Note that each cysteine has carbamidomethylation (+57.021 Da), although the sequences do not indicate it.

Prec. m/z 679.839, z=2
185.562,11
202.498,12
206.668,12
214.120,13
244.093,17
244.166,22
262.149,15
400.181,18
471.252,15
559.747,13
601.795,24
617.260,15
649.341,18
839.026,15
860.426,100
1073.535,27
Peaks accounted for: {"244.166": "y2 +PK", "860.426": "y7", "1073.535": "y9 +NV", "601.795": "y10^2 +E", "400.181": "b4", "471.252": "y8-H2O^2", "214.120": "int. NV", "244.093": "int. EN"}
Top candidate: GVENVYTQHSPK
ID confidence: probable, 90%
Modified residues: none
Theoretical neutral mass: 1357.6626 Da
Cleavages seen: 5 of 11
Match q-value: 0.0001
Taxon: Chaetomium thermophilum
Precursor neutral mass: 1357.663 Da
Stretches of unproven order: G1-V2, Y6-S10, P11-K12

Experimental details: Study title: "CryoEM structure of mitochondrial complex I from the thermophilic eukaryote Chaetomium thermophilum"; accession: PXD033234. organism=Thermochaetoides thermophila. Recorded for this sample: material: purified mitochondrial complex I. Proteolytic enzyme: trypsin. Which instrument and fragmentation? Orbitrap Fusion Lumos and HCD.